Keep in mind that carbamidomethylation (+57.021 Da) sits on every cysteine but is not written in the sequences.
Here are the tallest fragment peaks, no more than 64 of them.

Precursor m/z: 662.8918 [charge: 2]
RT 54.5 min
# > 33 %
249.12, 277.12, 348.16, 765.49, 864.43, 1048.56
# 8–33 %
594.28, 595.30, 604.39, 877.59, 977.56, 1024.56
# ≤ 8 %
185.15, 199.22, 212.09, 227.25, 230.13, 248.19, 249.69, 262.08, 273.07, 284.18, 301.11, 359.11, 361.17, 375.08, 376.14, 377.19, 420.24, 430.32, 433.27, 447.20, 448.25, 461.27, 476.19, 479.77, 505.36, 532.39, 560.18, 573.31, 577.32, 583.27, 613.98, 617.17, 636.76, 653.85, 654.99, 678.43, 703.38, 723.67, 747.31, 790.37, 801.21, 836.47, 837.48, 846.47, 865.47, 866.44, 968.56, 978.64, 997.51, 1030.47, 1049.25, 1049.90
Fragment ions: y2-H2O at 230.13, y2 at 248.19, b3 at 348.16, a4 at 433.27, y4 at 448.25, b4 at 461.27, y5-H2O at 577.32, y5 at 595.30, y7-H2O at 846.47, y7 at 864.43, y7 iso1 at 865.47, b7 at 877.59, y8 at 977.56, y8 iso1 at 978.64
Candidate: IPHIRLM[Oxidation]LSTK
Chance of being right: 0.99
Modifications: oxidation on M7 | Molecular formula: C59H105N17O15S | Calculated mass: 1323.7697 Da | Error: -0.5 ppm | Share of listed intensity explained: 33% | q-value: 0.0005 | Organism: Mus musculus | Neutral mass: 1323.769 Da

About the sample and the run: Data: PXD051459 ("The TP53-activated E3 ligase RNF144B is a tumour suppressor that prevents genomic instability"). The sample was taken from Mus musculus. Protease for the digest: trypsin. How were the spectra acquired? On Orbitrap Eclipse, using HCD. Fragment m/z values are accurate only to about 0.5.